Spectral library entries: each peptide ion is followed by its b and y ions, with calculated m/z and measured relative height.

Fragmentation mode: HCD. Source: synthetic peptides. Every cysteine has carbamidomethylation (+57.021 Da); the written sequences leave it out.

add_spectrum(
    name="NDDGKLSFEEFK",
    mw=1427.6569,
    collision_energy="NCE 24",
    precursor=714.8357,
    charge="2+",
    productMz=np.array([147.113, 230.077, 294.181, 345.104, 402.126, 423.224, 530.221, 542.787, 600.301, 643.305, 657.814, 699.335, 730.337, 786.367, 899.451, 1006.448, 1027.546, 1084.567, 1135.490, 1199.594, 1282.559]),
    y=np.array([22, 20, 63, 15, 9, 17, 16, 27, 100, 28, 38, 16, 5, 62, 82, 8, 8, 42, 48, 21, 18]),
    ion=["y1+", "b2+", "y2+", "b3+", "b4+", "y3+", "b5+", "y9++", "y10++", "b6+", "y11++", "y5+", "b7+", "y6+", "y7+", "b9+", "y8+", "y9+", "b10+", "y10+", "b11+"]
)

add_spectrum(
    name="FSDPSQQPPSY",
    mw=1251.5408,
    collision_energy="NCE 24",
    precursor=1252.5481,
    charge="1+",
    productMz=np.array([366.166, 463.219, 591.277, 662.278, 719.336, 790.337, 887.389, 903.421, 1018.448, 1071.474]),
    y=np.array([3, 100, 10, 2, 2, 61, 9, 13, 3, 5]),
    ion=["y3+", "y4+", "y5+", "b6+", "y6+", "b7+", "b8+", "y8+", "y9+", "b10+"]
)

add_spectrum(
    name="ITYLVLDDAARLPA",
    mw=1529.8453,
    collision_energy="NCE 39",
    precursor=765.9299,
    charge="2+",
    productMz=np.array([187.108, 215.139, 300.192, 378.202, 456.293, 491.286, 527.330, 598.367, 709.388, 713.394, 828.421, 941.505, 1040.573, 1153.658, 1316.721]),
    y=np.array([16, 55, 38, 58, 22, 15, 17, 99, 14, 83, 69, 100, 79, 45, 19]),
    ion=["y2+", "b2+", "y3+", "b3+", "y4+", "b4+", "y5+", "y6+", "y13++", "y7+", "y8+", "y9+", "y10+", "y11+", "y12+"]
)

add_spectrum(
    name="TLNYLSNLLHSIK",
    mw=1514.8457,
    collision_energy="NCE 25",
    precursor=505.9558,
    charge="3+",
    productMz=np.array([147.113, 215.139, 329.182, 347.229, 456.269, 484.288, 492.245, 512.811, 594.343, 597.372, 651.364, 707.906, 710.456, 824.499, 911.531, 1024.615]),
    y=np.array([2, 19, 3, 3, 6, 4, 1, 13, 16, 4, 100, 9, 1, 3, 11, 8]),
    ion=["y1+", "b2+", "b3+", "y3+", "y8++", "y4+", "b4+", "y9++", "y10++", "y5+", "y11++", "y12++", "y6+", "y7+", "y8+", "y9+"]
)